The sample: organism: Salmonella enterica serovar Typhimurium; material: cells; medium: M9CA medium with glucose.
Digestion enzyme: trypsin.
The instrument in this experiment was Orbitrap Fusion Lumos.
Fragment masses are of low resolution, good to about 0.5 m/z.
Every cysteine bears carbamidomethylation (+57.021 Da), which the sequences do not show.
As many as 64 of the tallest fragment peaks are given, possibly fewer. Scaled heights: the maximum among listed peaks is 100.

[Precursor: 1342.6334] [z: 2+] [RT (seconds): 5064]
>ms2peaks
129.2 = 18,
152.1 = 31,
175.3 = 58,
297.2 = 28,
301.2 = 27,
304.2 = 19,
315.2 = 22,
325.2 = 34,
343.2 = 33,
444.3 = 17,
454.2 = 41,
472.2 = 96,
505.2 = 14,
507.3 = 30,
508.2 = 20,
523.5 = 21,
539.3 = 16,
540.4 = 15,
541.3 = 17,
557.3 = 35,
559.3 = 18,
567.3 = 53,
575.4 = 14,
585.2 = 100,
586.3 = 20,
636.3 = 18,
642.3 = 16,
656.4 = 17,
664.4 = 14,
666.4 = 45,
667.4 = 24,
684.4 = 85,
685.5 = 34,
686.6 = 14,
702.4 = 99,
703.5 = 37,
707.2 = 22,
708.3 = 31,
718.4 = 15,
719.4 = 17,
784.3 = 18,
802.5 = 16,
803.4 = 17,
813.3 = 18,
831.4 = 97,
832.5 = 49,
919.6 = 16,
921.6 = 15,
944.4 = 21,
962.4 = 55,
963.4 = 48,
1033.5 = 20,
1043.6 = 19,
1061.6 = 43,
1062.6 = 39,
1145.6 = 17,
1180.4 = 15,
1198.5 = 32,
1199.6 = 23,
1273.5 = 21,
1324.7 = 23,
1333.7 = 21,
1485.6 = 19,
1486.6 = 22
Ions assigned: no ion series assigned
Best hit: no peptide assigned
Neutral mass: 2683.252 Da